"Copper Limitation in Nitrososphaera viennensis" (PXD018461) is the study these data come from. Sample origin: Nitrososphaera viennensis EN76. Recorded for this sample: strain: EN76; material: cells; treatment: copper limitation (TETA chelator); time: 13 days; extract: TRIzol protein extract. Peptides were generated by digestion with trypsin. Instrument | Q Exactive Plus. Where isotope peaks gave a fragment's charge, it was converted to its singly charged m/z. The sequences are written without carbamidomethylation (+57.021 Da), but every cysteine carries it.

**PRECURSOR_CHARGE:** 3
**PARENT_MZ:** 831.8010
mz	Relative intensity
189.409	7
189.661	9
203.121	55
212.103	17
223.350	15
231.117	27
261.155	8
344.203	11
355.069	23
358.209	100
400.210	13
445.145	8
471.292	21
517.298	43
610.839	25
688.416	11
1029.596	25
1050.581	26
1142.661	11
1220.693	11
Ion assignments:
y2 +NK 261.155
y3 +P 358.209
y4 +I 471.292
y10 1029.596
y11 +L 1142.661
b6 688.416
b10 1050.581
b12 +IG 1220.693
b12(2+) 610.839
int. PN 212.103
Candidate: HNIPLIYAGAIGMLGSVTTIIPNK
Confidence: good, 90%
Formula: C114H189N29O31S | Precursor mass error: -0.5 ppm | Explained intensity: 55% | Cleavages seen: 8 of 23 | Source protein: Putative molybdopterin biosynthesis protein MoeB (NVIE_020560, A0A060HS36) | Species: Nitrososphaera viennensis | Stretches of unproven order: H1-I6, Y7-A10, I11-G12, G15-I20, N23-K24